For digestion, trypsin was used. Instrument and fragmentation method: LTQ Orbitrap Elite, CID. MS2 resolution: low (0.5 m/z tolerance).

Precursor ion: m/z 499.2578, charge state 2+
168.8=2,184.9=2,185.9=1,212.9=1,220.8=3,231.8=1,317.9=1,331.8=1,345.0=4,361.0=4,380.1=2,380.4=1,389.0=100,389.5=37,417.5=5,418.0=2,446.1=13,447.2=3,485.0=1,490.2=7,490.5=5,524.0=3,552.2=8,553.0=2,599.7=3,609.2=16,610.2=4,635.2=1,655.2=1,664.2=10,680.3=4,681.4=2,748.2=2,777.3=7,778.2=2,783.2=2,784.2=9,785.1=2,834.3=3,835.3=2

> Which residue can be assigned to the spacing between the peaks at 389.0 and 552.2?
The residue mass of tyrosine (Y) is 163.1, which matches the gap of 163.2.

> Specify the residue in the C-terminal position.
Arginine, symbol R.

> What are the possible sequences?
{"YGPAYTIGR": "99%"}

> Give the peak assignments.
389.0 → b4
389.5 → y7 2+
609.2 → y5
446.1 → y4
552.2 → b5
777.3 → y7
490.2 → p-H2O 2+
610.2 → y5 M+1
361.0 → a4
345.0 → y3
680.3 → y6
834.3 → y8
220.8 → b2
447.2 → y4 M+1
380.1 → y7-H2O 2+
748.2 → b7-H2O
553.0 → b5 M+1
778.2 → y7 M+1
835.3 → y8 M+1
681.4 → y6 M+1
635.2 → b6-H2O

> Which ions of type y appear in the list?
y3, y4, y5, y6, y7 and y8.